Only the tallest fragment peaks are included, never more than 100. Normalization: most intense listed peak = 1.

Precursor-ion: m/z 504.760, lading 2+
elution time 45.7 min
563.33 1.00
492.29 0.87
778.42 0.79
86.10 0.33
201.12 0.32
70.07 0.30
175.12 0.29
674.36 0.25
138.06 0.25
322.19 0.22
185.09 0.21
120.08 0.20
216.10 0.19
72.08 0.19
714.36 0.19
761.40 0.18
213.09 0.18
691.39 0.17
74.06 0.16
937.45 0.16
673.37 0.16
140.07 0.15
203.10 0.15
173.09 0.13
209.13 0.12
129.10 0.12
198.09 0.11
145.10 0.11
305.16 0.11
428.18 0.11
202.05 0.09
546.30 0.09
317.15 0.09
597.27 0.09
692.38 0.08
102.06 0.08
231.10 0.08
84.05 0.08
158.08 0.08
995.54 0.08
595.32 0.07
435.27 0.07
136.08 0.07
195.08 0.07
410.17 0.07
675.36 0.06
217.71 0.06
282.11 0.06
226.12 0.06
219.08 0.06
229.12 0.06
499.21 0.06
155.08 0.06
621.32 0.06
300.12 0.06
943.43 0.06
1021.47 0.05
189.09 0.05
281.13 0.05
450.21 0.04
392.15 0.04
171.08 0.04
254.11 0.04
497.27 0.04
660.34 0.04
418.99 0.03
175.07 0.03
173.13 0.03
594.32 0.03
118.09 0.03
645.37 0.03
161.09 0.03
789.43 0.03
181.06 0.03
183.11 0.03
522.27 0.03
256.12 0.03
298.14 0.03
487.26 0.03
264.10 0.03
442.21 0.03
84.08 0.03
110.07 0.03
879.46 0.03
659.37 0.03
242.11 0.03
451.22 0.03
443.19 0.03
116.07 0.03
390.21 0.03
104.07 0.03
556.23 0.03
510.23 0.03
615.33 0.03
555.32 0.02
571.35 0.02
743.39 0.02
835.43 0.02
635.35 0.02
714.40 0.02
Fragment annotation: {"y1": 175.12, "y2": 322.19, "y3": 435.27, "y4": 492.29, "y5": 563.33, "y6": 691.39, "y7": 778.42, "y8": 879.46, "b2": 231.10, "y2-NH3": 305.16, "y5-NH3": 546.30, "y6-NH3": 674.36, "y7-NH3": 761.40, "b2-H2O": 213.09, "b3-H2O": 300.12, "b4-H2O": 428.18, "b5-H2O": 499.21, "b6-H2O": 556.23, "a1": 102.06, "a2": 203.10, "internal TS-CO": 161.09, "internal TS-H2O": 171.08, "internal TS": 189.09, "internal SQ-H2O": 198.09, "internal SQ": 216.10, "internal TSQ": 317.15, "imm T": 74.06, "imm E-H2O": 84.05, "imm L/I": 86.10, "imm F": 120.08}
Peptide candidates:
- ETSQAGLFR (prob. 0.99)
Modifications: none | Explained intensity: 56% | Bonds covered: 8 of 8 | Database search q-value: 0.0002 | Neutral mass: 1007.505 Da

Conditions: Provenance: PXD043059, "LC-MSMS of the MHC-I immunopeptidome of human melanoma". Source species: Homo sapiens. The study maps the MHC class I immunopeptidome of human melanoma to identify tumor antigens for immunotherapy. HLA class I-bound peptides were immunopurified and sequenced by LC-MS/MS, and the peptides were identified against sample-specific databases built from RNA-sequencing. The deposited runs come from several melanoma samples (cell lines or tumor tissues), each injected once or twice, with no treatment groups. The sample: extract: MHC class I immunoprecipitated peptides. Undigested sample; no protease applied. These spectra were measured on orbitrap.